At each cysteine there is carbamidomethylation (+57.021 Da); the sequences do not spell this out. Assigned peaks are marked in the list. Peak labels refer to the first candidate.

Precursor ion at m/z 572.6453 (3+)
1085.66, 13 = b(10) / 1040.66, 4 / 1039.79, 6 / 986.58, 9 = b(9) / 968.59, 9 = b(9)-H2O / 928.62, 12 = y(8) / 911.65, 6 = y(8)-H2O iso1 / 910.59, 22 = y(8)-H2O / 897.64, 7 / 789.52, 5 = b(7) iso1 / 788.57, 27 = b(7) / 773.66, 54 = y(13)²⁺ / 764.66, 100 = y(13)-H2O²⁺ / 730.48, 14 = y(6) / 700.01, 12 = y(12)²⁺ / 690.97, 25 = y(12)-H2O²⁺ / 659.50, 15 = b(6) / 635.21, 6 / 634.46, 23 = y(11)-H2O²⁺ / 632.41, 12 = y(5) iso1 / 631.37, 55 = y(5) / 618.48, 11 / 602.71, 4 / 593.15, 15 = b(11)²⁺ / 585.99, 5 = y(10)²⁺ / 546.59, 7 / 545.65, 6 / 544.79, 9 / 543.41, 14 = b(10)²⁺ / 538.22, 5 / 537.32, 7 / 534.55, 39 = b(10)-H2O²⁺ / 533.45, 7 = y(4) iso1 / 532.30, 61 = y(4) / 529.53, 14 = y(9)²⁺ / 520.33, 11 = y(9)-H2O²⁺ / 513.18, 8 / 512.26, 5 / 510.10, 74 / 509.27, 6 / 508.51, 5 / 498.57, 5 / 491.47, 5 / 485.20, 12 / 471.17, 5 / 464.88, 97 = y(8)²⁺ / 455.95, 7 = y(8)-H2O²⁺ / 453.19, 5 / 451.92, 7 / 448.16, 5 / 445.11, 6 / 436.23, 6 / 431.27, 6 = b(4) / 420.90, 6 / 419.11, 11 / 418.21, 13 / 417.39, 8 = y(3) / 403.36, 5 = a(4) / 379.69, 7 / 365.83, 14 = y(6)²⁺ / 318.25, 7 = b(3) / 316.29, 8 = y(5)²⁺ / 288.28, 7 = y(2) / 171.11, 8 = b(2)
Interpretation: AVFLDLEPTVVDEIR
Chance of being right: 99%
Modified residues: none
Chemical formula: C78H126N18O25
Theoretical neutral mass: 1714.9142 Da
Mass error: -0.0 ppm
Intensity explained: 74%
Residues the ladder does not order: A1-V2, P8-T9, I14-R15

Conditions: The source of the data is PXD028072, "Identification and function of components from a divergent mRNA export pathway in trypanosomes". The sample was sourced from Trypanosoma cruzi Dm28c. The sample: strain: Dm28c; treatment: pull-down bait TceIF4AIII. The sample was digested using trypsin. Data acquired on LTQ Orbitrap XL ETD. Expect fragment mass errors of up to 0.5 m/z.